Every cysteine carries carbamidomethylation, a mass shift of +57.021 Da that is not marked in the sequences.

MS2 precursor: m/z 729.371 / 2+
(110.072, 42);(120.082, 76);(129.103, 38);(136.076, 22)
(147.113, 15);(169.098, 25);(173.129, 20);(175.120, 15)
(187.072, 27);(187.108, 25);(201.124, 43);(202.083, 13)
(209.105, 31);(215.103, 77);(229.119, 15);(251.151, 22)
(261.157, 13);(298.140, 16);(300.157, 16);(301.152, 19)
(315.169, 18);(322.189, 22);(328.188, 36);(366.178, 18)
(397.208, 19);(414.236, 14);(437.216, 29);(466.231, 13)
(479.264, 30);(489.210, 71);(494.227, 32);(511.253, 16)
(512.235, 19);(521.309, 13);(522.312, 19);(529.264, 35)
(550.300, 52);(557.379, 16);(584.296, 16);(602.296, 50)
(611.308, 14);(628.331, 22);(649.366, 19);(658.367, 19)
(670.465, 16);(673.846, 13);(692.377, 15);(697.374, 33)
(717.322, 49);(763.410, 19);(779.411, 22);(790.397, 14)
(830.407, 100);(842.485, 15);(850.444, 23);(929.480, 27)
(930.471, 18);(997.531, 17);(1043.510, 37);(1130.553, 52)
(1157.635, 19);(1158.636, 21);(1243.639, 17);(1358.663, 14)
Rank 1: VDLSNVLDLHAFD (99%)
Bonds covered: 8 of 12; Neutral mass: 1456.727 Da; Order taken from the database: S4-N5, H10-D13
Peak annotations: 489.210 y4+, 602.296 y5+, 717.322 y6+, 830.407 y7+, 929.480 y8+, 1130.553 y10+, 1243.639 y11+, 1358.663 y12+, 215.103 b2+, 328.188 b3+, 529.264 b5+, 628.331 b6+, 397.208 b4-H2O+, 511.253 b5-H2O+, 512.235 b5-NH3+, 611.308 b6-NH3+, 187.108 a2+, 173.129 int(LS-CO), 201.124 int(LS), 202.083 int(SN), 209.105 int(HA), 229.119 int(DL), 251.151 int(LH), 301.152 int(SNV), 315.169 int(LSN), 322.189 int(LHA), 366.178 int(DLH), 414.236 int(LSNV), 437.216 int(DLHA), 479.264 int(LDLH), 110.072 imm(H), 120.082 imm(F)

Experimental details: Source organism: Homo sapiens. Precursors were fragmented using HCD.